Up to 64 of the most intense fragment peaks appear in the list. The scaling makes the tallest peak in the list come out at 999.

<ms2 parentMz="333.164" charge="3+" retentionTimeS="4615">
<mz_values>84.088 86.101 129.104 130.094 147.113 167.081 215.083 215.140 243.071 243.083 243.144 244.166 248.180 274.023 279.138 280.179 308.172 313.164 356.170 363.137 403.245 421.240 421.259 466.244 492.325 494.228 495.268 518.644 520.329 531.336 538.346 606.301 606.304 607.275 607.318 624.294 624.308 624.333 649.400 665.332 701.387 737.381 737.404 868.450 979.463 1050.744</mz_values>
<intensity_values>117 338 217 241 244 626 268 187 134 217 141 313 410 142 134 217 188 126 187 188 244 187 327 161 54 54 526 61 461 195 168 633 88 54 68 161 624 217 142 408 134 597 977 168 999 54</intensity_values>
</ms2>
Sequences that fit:
- EMLENHPK, probability 0.99
Molecular formula: C42H68N12O14S | Share of listed intensity explained: 34% | Bond coverage: 6 of 7 | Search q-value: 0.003 | Taxon: Helicobacter pylori | Neutral mass: 996.470 Da | Order not shown by the fragments: N5-H6
Peak labels: y6 = 737.404, y5-H2O = 606.301, y5 = 624.308, y4 = 495.268, y2 = 244.166, y1 = 147.113, b2-H2O = 243.083, y1-H2O = 129.104, b3-H2O = 356.170, y7 = 868.450, y5-NH3 = 607.275

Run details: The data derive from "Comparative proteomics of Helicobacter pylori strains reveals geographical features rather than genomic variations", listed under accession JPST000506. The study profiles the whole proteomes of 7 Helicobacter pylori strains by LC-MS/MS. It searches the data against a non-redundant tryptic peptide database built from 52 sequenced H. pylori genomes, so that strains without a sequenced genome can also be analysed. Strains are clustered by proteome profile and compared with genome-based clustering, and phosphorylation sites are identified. Recorded for this sample: organism: Helicobacter pylori. The protein sample was treated with trypsin for digestion.